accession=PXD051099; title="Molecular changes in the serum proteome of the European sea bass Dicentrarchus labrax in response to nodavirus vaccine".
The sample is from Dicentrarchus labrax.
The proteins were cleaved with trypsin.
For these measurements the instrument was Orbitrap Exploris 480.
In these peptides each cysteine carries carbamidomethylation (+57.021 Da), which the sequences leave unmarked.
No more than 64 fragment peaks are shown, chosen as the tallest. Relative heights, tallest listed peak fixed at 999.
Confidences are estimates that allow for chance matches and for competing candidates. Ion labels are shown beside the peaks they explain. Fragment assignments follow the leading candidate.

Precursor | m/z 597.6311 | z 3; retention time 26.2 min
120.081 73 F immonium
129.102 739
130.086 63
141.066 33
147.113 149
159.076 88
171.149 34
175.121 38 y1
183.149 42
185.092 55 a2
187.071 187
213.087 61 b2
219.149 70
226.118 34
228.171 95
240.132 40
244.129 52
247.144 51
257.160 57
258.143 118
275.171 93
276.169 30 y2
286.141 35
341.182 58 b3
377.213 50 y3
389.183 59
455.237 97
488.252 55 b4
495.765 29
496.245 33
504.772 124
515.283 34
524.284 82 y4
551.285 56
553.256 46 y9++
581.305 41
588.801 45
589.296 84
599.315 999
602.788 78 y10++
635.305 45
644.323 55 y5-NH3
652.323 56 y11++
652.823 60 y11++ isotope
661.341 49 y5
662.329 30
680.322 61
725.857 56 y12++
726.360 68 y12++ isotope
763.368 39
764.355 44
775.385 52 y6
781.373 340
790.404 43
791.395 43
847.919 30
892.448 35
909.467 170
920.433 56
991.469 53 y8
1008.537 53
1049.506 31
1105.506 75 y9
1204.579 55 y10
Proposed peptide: PDKFVVNSENHFTTR
Confidence: firm
Modifications: none
Molecular formula: C79H119N23O25
Mass error: -1.8 ppm
Matched intensity: 21%